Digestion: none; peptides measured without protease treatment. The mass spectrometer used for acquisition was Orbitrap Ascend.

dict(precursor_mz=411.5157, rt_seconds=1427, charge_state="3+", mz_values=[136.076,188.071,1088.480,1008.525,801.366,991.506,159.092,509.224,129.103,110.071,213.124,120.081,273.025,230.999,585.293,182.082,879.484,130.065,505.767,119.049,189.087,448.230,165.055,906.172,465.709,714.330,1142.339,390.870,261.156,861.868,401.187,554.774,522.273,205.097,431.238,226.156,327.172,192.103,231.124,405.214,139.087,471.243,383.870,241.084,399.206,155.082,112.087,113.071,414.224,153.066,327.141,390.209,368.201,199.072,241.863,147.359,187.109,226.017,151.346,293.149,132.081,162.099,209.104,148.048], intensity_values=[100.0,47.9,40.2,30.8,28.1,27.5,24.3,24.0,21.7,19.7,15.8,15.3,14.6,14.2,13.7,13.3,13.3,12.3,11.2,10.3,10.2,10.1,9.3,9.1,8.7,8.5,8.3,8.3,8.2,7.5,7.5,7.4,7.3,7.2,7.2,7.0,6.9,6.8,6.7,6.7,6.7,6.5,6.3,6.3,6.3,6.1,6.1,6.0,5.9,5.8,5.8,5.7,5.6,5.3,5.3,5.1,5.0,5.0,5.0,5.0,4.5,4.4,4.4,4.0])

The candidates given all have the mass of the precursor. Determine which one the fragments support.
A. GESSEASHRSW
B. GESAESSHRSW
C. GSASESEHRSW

Answer C: GSASESEHRSW.

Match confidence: almost certain
Peak labels:
1088.480,y9
801.366,y6
159.092,imm W
509.224,y8++
110.071,imm H
585.293,y4
448.230,y3
465.709,y7++
714.330,y5
401.187,y6++
205.097,y1
112.087,imm R-NH3
293.149,y4++